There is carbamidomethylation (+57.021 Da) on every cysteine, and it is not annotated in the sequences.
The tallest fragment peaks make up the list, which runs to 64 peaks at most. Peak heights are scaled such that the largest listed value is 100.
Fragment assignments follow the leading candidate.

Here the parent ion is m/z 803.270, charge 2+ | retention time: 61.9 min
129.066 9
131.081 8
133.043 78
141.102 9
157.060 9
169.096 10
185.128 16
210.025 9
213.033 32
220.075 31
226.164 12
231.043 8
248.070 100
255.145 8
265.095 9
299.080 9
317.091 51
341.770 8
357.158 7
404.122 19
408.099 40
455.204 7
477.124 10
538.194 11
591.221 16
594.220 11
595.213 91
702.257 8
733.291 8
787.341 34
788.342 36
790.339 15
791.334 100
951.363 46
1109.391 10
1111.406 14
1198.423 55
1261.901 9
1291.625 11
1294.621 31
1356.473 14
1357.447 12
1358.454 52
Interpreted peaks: 1111.406 [y9], 1358.454 [y11], 248.070 [b2], 408.099 [b3], 591.221 [y10-NH3++], 477.124 [b4-H2O], 220.075 [a2], 357.158 [int. CPV], 133.043 [immonium C(cam)]
Best candidate: SCCSCCPVGCAKC
P(correct): 0.85
Intensity explained: 32% | Cleavages seen: 3 of 12 | Measured neutral mass: 1604.525 Da

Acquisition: This sample is of Homo sapiens origin. The sample: strain: RPE-1; material: cells; time: 8 h chase. Precursors were fragmented using HCD.